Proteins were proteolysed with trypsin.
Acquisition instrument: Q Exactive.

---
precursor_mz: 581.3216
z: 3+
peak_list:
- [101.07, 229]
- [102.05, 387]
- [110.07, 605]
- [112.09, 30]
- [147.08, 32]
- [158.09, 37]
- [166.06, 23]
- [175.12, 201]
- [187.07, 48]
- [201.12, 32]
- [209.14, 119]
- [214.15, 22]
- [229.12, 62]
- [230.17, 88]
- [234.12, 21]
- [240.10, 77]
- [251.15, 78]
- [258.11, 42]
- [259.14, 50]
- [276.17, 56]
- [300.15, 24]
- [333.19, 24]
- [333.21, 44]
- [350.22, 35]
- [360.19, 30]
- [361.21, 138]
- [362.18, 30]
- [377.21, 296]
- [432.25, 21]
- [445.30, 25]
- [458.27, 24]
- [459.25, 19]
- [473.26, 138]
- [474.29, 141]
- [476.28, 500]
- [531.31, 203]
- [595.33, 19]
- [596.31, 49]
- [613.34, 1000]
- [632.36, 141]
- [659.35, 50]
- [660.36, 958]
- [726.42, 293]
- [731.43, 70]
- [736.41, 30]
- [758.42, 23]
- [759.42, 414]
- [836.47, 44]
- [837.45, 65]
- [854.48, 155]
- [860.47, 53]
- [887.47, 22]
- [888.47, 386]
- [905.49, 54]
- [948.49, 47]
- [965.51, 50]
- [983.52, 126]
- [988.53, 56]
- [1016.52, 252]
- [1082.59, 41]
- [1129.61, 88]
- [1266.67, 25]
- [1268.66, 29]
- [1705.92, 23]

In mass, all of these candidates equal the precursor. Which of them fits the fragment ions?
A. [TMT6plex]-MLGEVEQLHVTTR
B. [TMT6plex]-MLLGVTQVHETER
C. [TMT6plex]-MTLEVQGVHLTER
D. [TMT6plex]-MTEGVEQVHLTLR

Answer: A
Matching the b and y ions to the spectrum gives 19 for A, 4 for B, 3 for C and 2 for D.

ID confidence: 0.99
Marked peaks: 175.12 -> y1, 276.17 -> y2, 377.21 -> y3, 476.28 -> y4, 613.34 -> y5, 726.42 -> y6, 854.48 -> y7, 983.52 -> y8, 1082.59 -> y9, 1268.66 -> y11, 361.21 -> b1, 474.29 -> b2, 531.31 -> b3, 660.36 -> b4, 759.42 -> b5, 888.47 -> b6, 1016.52 -> b7, 1129.61 -> b8, 1266.67 -> b9, 158.09 -> y1-NH3, 259.14 -> y2-NH3, 360.19 -> y3-NH3, 458.27 -> y4-H2O, 459.25 -> y4-NH3, 595.33 -> y5-H2O, 596.31 -> y5-NH3, 836.47 -> y7-H2O, 837.45 -> y7-NH3, 965.51 -> y8-H2O, 333.21 -> a1, 632.36 -> a4, 731.43 -> a5, 860.47 -> a6, 988.53 -> a7, 187.07 -> internal GE, 201.12 -> internal VT, 229.12 -> internal EV, 240.10 -> internal EQ-H2O, 251.15 -> internal LH, 258.11 -> internal EQ, 300.15 -> internal LGE, 350.22 -> internal LHV, 101.07 -> immonium Q, 102.05 -> immonium E, 110.07 -> immonium H, 112.09 -> immonium R-NH3, 230.17 -> intact tag